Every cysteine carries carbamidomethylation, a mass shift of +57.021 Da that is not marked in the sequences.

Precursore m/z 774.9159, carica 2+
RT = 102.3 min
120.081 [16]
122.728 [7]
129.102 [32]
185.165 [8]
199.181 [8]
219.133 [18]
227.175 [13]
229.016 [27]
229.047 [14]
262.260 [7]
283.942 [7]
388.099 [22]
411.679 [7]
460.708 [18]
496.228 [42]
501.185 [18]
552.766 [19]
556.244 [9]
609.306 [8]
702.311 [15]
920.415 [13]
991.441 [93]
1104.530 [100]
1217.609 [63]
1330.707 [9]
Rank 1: KNDSEQFAALLLVT
Probability correct: 90%
PTMs: none | Intensity explained: 75% | Protein match: Neurochondrin (NCDN, Q9UBB6) | Residues: 47-60 | Order not fixed by the main ion series: K1-Q6, F7-A8, V13-T14
Annotated peaks:
219.133  y2
702.311  b6
920.415  b8
460.708  b8(2+)
991.441  b9
496.228  b9(2+)
1104.530  b10
552.766  b10(2+)
1217.609  b11
609.306  b11(2+)
1330.707  b12
556.244  b5-H2O
199.181  internal-LL-CO
227.175  internal-LL
120.081  Imm-F

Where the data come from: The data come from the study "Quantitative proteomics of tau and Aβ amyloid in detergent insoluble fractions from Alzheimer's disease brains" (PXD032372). Sample: Homo sapiens. Sample conditions: material: frontal cortex; clinical group: Alzheimer's disease. Proteins were proteolysed with Lys-N. The instrument was Orbitrap Eclipse, and the fragmentation method was HCD.